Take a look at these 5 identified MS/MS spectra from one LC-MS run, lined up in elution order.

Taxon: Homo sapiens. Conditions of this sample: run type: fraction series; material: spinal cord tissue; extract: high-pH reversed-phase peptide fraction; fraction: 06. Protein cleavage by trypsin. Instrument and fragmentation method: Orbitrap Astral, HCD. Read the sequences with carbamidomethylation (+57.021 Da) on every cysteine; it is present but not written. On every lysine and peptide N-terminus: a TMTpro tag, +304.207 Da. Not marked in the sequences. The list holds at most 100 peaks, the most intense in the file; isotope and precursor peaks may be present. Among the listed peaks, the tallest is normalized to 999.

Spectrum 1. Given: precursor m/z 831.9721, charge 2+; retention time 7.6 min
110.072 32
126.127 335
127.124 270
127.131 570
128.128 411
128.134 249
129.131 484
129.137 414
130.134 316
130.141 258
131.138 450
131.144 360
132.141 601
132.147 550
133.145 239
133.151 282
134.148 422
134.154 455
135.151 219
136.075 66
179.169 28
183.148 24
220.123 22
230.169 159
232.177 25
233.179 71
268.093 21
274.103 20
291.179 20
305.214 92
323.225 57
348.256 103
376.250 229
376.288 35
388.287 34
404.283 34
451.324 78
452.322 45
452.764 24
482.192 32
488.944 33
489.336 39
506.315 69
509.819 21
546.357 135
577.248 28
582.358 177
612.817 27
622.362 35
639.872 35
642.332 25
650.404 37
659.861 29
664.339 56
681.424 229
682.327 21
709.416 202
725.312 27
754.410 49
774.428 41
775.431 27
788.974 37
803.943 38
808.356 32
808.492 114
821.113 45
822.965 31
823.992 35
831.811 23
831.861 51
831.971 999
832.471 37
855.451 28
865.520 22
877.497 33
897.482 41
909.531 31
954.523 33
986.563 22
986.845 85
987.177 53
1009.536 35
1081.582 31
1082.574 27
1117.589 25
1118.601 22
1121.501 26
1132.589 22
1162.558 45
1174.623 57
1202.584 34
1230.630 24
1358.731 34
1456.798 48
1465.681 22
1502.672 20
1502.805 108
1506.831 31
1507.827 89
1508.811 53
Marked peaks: y(1) at 451.324, y(2) at 582.358, y(4) at 754.410, y(5) at 855.451, y(6) at 954.523, y(7) at 1117.589, y(8) at 1174.623, b(1) at 376.250, b(2) at 489.336, b(3) at 546.357, b(4) at 709.416, b(5) at 808.492, b(6) at 909.531, b(8) at 1081.582, a(1) at 348.256, a(4) at 681.424, precursor-H2O^2 at 822.965, precursor^2 at 831.971, int(TGD) at 274.103, imm. Y at 136.075, whole tag at 305.214, reporter ion at 126.127, reporter ion at 127.124, reporter ion at 127.131, reporter ion at 128.128, reporter ion at 128.134, reporter ion at 129.131, reporter ion at 129.137, reporter ion at 130.134, reporter ion at 130.141, reporter ion at 131.138, reporter ion at 131.144, reporter ion at 132.141, reporter ion at 132.147, reporter ion at 133.145, reporter ion at 133.151, reporter ion at 134.148, reporter ion at 134.154, reporter ion at 135.151, precursor^2+i at 832.471, y(7)+i at 1118.601
Peptide candidates:
1. ALGYVTGDMK - 0.99
PTMs: only the fixed ones; Elemental formula: C62[13C]14H125N13[15N]4O21S; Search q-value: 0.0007

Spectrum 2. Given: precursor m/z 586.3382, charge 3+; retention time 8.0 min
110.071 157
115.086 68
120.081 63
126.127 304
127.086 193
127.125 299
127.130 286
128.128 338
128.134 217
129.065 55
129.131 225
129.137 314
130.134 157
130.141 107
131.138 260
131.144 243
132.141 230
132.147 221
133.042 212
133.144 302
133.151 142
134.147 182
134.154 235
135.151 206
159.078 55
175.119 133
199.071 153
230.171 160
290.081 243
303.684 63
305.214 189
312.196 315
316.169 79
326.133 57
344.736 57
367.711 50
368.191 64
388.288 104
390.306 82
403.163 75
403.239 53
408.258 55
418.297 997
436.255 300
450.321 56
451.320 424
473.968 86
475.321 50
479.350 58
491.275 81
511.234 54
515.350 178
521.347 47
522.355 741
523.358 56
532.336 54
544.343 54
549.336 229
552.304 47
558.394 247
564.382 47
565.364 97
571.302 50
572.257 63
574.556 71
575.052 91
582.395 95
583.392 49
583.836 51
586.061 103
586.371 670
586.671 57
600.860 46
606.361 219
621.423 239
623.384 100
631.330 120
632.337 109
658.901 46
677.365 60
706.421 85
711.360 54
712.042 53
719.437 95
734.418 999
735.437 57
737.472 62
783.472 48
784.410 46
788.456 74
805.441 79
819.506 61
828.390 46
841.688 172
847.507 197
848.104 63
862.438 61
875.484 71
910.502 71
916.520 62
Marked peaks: y(1) at 451.320, y(2) at 522.355, y(3) at 621.423, y(5) at 910.502, b(1) at 436.255, b(2) at 549.336, b(3) at 606.361, b(4) at 734.418, b(5) at 847.507, a(1) at 408.258, a(2) at 521.347, a(4) at 706.421, a(5) at 819.506, int(ICE) at 403.163, imm. C(cam) at 133.042, whole tag at 305.214, reporter ion at 126.127, reporter ion at 127.125, reporter ion at 127.130, reporter ion at 128.128, reporter ion at 128.134, reporter ion at 129.131, reporter ion at 129.137, reporter ion at 130.134, reporter ion at 130.141, reporter ion at 131.138, reporter ion at 131.144, reporter ion at 132.141, reporter ion at 132.147, reporter ion at 133.144, reporter ion at 133.151, reporter ion at 134.147, reporter ion at 134.154, reporter ion at 135.151, y(2)+i at 523.358
Peptide candidates:
1. MIGQICEVAK - 0.99
PTMs: only the fixed ones; Elemental formula: C64[13C]14H135N15[15N]4O21S2; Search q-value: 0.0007

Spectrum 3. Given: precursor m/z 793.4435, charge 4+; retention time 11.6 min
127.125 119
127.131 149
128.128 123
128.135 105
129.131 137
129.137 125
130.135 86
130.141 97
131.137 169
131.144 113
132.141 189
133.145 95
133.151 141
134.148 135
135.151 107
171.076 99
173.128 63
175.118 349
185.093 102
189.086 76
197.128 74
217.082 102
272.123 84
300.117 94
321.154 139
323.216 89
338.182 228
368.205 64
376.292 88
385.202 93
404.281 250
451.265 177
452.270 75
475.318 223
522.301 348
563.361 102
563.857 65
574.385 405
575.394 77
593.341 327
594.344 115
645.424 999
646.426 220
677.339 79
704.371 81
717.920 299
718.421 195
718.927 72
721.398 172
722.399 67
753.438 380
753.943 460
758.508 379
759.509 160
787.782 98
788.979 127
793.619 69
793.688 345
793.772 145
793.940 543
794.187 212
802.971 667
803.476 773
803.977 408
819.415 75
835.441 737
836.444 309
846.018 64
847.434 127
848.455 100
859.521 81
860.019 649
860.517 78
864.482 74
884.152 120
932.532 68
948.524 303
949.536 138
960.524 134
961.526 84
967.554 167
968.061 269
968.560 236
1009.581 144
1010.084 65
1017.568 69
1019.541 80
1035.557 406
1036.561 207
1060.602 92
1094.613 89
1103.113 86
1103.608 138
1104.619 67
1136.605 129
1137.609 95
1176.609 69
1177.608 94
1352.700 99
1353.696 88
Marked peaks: y(1) at 175.118, y(2) at 338.182, y(3) at 451.265, y(4) at 522.301, y(5) at 593.341, y(6) at 721.398, y(7) at 835.441, y(8) at 948.524, y(9) at 1035.557, y(10) at 1136.605, b(1) at 404.281, b(2) at 475.318, b(3) at 574.385, b(4) at 645.424, b(5) at 758.508, b(8)^2 at 563.361, b(11)^2 at 717.920, b(12)^2 at 753.438, b(13)^2 at 802.971, b(14)^2 at 859.521, b(16)^2 at 967.554, y(2)-NH3 at 321.154, y(6)-NH3 at 704.371, b(19)-H2O^2 at 1103.113, b(19)-NH3^2 at 1103.608, a(1) at 376.292, int(TS-H2O) at 171.076, int(TS) at 189.086, int(TD) at 217.082, int(PNR) at 368.205, int(PNRPPD) at 677.339, reporter ion at 127.125, reporter ion at 127.131, reporter ion at 128.128, reporter ion at 128.135, reporter ion at 129.131, reporter ion at 129.137, reporter ion at 130.135, reporter ion at 130.141, reporter ion at 131.137, reporter ion at 131.144, reporter ion at 132.141, reporter ion at 133.145, reporter ion at 133.151, reporter ion at 134.148, reporter ion at 135.151, y(3)+i at 452.270, b(3)+i at 575.394, y(5)+i at 594.344, b(4)+i at 646.426, b(11)^2+i at 718.421, b(11)^2+2i at 718.927, y(6)+i at 722.399, b(12)^2+i at 753.943, b(5)+i at 759.509, b(13)^2+i at 803.476, b(13)^2+2i at 803.977, y(7)+i at 836.444, y(8)+i at 949.536, b(16)^2+i at 968.061, b(16)^2+2i at 968.560, y(9)+i at 1036.561, y(10)+i at 1137.609
Peptide candidates:
1. VAVAIPNRPPDAVLTDTTSLNQAALYR - 0.99
PTMs: only the fixed ones; Elemental formula: C134[13C]7H233N37[15N]2O43; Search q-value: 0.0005

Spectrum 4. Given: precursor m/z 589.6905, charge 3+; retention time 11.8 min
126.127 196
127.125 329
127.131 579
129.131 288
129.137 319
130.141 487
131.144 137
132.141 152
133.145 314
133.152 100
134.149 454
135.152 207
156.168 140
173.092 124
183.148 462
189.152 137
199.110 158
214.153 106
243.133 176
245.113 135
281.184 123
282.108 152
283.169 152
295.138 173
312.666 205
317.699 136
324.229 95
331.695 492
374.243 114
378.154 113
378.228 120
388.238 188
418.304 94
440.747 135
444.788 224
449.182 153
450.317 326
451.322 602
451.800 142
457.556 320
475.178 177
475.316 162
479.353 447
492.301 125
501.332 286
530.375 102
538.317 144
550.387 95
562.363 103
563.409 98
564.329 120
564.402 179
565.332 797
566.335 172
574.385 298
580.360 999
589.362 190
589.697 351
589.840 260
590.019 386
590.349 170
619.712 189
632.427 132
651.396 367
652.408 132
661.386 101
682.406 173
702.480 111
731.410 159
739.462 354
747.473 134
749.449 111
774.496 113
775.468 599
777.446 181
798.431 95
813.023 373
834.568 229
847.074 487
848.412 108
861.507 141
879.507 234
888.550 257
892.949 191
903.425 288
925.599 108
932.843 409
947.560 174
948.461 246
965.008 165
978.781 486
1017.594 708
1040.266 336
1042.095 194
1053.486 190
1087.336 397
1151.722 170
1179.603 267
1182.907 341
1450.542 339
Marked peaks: y(1) at 451.322, y(2) at 580.360, y(3) at 651.396, y(5) at 879.507, b(2) at 565.332, b(4) at 775.468, b(5) at 888.550, b(6) at 1017.594, b(2)-CH4SO at 501.332, a(4) at 747.473, int(LPL) at 324.229, reporter ion at 126.127, reporter ion at 127.125, reporter ion at 127.131, reporter ion at 129.131, reporter ion at 129.137, reporter ion at 130.141, reporter ion at 131.144, reporter ion at 132.141, reporter ion at 133.145, reporter ion at 133.152, reporter ion at 134.149, reporter ion at 135.152, b(2)+i at 566.335
Peptide candidates:
1. M[+15.9949]LPLLEVAEK - 0.99
PTMs: oxidation on M1; Elemental formula: C68[13C]14H141N13[15N]4O22S; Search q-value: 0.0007

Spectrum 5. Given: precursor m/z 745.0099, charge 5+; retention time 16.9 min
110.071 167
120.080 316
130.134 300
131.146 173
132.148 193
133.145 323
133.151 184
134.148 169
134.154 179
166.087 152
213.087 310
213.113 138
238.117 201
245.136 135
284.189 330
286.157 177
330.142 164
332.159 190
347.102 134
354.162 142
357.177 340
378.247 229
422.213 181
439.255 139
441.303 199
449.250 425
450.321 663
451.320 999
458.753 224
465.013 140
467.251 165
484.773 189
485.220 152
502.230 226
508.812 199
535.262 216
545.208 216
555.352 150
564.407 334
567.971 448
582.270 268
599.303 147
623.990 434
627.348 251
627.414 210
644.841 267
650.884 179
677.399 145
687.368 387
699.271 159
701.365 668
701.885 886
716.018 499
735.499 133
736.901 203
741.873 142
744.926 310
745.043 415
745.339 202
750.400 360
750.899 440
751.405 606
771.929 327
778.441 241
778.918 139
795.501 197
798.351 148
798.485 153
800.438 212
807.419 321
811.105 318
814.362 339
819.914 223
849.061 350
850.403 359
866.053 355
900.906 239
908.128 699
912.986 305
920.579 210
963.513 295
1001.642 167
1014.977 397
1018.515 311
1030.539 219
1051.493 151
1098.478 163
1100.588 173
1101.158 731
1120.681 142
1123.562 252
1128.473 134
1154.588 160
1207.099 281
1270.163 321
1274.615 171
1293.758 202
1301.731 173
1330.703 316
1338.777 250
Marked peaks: y(1) at 451.320, y(2) at 564.407, y(6) at 920.579, y(8) at 1120.681, b(3) at 677.399, b(10)^2 at 701.365, b(11)^2 at 750.899, b(12)^2 at 800.438, b(18)^2 at 1123.562, b(5)-H2O^2 at 449.250, imm. H at 110.071, imm. F at 120.080, reporter ion at 130.134, reporter ion at 131.146, reporter ion at 132.148, reporter ion at 133.145, reporter ion at 133.151, reporter ion at 134.148, reporter ion at 134.154, b(11)^2+i at 751.405
Peptide candidates:
1. FPQHTIMAGNVVTGEMVEELILSGADIIK - 0.90
PTMs: only the fixed ones; Elemental formula: C154[13C]14H276N36[15N]4O49S2; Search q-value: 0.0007